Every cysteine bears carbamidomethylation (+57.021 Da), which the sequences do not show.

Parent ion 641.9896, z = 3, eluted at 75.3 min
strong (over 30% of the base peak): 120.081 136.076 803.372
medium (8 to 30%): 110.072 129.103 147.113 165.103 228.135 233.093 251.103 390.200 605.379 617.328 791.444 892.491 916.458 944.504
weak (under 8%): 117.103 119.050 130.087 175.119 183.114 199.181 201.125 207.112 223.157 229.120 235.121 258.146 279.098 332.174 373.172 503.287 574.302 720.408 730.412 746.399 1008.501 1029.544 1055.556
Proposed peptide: YDPPHIEGGDILNINEK
Posterior probability: 0.90
Theoretical neutral mass: 1922.9374 Da
Precursor mass error: +5.0 ppm
Backbone bonds with an ion: 6 of 16
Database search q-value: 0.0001
From protein: Arginine deiminase (arcA, A0AA87TEY8)
Ion assignments:
110.072 immonium H
129.103 y1-18
130.087 y1-17
136.076 immonium Y
147.113 y1
201.125 internal DI-28
228.135 internal LN
229.120 internal DI
235.121 internal PH
251.103 a2
258.146 y2-18
279.098 b2
332.174 internal PPH
373.172 y3-17
390.200 y3
503.287 y4
574.302 internal PPHIE
617.328 y5
730.412 y6

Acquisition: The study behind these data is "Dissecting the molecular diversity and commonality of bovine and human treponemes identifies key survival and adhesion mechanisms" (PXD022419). Experimental condition: organism: Treponema sp. T19; material: cell pellet. Digestion enzyme: trypsin. Instrument of acquisition: Q Exactive.